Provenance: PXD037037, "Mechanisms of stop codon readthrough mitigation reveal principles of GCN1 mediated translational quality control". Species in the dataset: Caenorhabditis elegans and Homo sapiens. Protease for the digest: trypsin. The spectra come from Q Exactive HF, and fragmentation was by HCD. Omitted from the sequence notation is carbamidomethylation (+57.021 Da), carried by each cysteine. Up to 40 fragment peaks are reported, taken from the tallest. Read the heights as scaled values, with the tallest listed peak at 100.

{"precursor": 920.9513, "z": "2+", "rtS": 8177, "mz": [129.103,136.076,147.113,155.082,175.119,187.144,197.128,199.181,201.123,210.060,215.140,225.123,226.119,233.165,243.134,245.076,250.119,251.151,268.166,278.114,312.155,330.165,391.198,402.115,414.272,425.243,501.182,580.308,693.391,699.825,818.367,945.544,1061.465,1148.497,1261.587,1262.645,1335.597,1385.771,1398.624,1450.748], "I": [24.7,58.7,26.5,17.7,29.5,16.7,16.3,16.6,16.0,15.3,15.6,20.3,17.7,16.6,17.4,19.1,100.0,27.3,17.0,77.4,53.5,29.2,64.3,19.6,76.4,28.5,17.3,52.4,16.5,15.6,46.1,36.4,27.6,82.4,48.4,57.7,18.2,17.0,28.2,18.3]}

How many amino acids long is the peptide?
Peptide length = 16 residues.

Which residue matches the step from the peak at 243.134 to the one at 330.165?
The spacing comes out at 87.031. That corresponds to serine (S), residue mass 87.032.

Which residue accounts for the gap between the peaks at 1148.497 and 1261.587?
The residue mass of leucine or isoleucine (L/I) is 113.084, which matches the gap of 113.090.

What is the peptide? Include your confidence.
(ac)-SLSLHLSGWPENSESR
Est. probability: 0.99

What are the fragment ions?
175.119 [y1], 391.198 [y3], 818.367 [y7], 1061.465 [y9], 1148.497 [y10], 1261.587 [y11], 1398.624 [y12], 699.825 [y12++], 243.134 [b2], 330.165 [b3], 580.308 [b5], 693.391 [b6], 225.123 [b2-H2O], 312.155 [b3-H2O], 425.243 [b4-H2O], 215.140 [a2], 201.123 [int. LS], 251.151 [int. LH]

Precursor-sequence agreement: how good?
Referenced to the computed m/z of 920.9448, the error is +7.0 ppm.

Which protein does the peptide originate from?
Sodium-dependent high-affinity dicarboxylate transporter 3 (nac-3, Q21339, Caenorhabditis elegans), residues 2 to 17.

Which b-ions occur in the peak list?
b2, b3, b5 and b6.

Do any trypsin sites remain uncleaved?
It has none.